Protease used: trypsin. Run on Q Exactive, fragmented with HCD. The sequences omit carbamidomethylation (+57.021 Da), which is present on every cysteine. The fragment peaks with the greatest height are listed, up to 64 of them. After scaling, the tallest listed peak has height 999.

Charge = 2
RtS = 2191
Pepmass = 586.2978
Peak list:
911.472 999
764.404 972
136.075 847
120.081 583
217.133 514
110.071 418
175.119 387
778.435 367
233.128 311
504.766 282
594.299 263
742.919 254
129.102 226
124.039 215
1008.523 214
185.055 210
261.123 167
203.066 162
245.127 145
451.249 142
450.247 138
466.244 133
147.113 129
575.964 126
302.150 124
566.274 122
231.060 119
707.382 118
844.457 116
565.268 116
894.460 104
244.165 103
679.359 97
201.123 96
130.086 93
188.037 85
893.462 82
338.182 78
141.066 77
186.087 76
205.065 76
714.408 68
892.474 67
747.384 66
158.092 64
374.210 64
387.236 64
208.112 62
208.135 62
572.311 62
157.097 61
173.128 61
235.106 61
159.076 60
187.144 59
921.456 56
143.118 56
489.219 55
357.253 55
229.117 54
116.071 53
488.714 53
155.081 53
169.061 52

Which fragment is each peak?
175.119,y1 +R
338.182,y2 +Y
466.244,y3 +Q
594.299,y4 +Q
707.382,y5 +L
764.404,y6 +G
911.472,y7 +F
1008.523,y8 +P
504.766,y8²⁺
261.123,b2 +YP
158.092,y1-NH3
747.384,y6-NH3
233.128,a2
217.133,int PF-CO
245.127,int PF
302.150,int PFG
120.081,F immonium
136.075,Y immonium

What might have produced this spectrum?
YPFGLQQYR (prob. 99%)

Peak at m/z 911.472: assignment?
m/z 911.472, ion y7, the last 7 residues (FGLQQYR), charge 1+.

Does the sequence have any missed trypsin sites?
None.